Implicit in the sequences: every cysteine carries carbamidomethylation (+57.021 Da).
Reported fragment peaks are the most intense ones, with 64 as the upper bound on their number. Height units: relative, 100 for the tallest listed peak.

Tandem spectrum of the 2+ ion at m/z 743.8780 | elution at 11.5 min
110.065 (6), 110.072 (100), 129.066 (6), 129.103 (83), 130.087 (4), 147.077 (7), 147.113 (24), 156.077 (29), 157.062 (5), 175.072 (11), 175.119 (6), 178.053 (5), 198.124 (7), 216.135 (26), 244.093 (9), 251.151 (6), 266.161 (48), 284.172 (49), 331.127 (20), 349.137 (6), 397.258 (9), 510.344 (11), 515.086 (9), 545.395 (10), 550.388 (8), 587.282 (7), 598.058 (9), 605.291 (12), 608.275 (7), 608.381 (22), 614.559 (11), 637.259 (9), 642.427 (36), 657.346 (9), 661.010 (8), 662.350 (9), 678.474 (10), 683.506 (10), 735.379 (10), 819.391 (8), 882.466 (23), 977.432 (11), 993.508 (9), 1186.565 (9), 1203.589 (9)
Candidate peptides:
  SSSSKQEQDLLHK	confident
Mods: none
Theoretical neutral mass: 1485.7423 Da
Precursor mass error: -0.6 ppm
Organism: Homo sapiens
Order not fixed by the main ion series: K5-Q6, E7-D9
Peak assignments:
* 110.072 = immonium H
* 129.103 = y1-H2O
* 130.087 = y1-NH3
* 147.077 = a2
* 147.113 = y1
* 157.062 = b2-H2O
* 175.072 = b2
* 198.124 = int SK-H2O
* 216.135 = int SK
* 244.093 = b3-H2O
* 251.151 = int LH
* 266.161 = y2-H2O
* 284.172 = y2
* 331.127 = b4-H2O
* 349.137 = b4
* 397.258 = y3
* 510.344 = y4
* 587.282 = b6-H2O
* 605.291 = b6
* 735.379 = prec-NH3++
* 882.466 = y7
* 977.432 = b9
* 993.508 = y8-NH3
* 1186.565 = b11-NH3
* 1203.589 = b11

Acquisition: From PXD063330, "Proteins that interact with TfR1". Sample from Homo sapiens. The study investigates noncanonical nuclear functions of transferrin receptor 1 (TfR1), including its interaction with p53 and regulation of nucleotide excision repair genes. To find TfR1 interaction partners, cells stably expressing Flag-tagged TfR1 were subjected to anti-Flag immunoprecipitation, and co-precipitated proteins were identified by LC-MS/MS. The sample: material: cell lysate immunoprecipitate; genotype: stable Flag-TfR1 expression; treatment: anti-Flag pull-down (bait Flag-TfR1); extract: anti-Flag immunoprecipitation, gel-excised tryptic digest. For digestion, trypsin was used. Instrument: Q Exactive (fragmentation by HCD).